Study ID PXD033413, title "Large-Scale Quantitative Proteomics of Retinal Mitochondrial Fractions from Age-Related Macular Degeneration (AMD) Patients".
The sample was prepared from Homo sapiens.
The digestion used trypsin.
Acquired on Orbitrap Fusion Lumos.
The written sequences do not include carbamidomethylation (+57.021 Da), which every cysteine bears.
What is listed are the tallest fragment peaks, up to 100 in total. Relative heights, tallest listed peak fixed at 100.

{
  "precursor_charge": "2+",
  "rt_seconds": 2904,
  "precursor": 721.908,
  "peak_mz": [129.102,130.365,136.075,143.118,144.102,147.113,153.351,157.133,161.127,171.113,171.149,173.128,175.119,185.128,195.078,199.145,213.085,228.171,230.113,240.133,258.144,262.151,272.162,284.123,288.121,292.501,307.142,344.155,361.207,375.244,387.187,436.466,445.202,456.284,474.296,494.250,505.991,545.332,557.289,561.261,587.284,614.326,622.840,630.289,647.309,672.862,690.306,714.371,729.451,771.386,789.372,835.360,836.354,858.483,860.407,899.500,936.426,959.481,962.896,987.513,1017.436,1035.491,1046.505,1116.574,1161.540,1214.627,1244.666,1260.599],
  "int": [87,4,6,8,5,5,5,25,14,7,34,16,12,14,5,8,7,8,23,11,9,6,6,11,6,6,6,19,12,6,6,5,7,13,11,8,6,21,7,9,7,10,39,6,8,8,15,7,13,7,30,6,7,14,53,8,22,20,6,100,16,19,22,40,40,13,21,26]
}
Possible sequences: {"VVKEEEAIALAE(me)K": "80%", "VVKEEEAIALAEK(me)": "5%"}
Positional isomers that this scan does not fully resolve.
Protein: Ras-related protein Rab-27A (RAB27A, P51159)
Protein's organism: Homo sapiens
Neutral mass: 1441.801 Da
Assignments (top candidate): 147.113 is y1, 361.207 is y3, 474.296 is y4, 545.332 is y5, 729.451 is y7, 858.483 is y8, 1116.574 is y10, 1244.666 is y11, 622.840 is y11^2, 199.145 is b2, 456.284 is b4, 714.371 is b6, 129.102 is y1-18, 272.162 is y2-18, 614.326 is y11-17^2, 171.149 is a2, 387.187 is internal KEE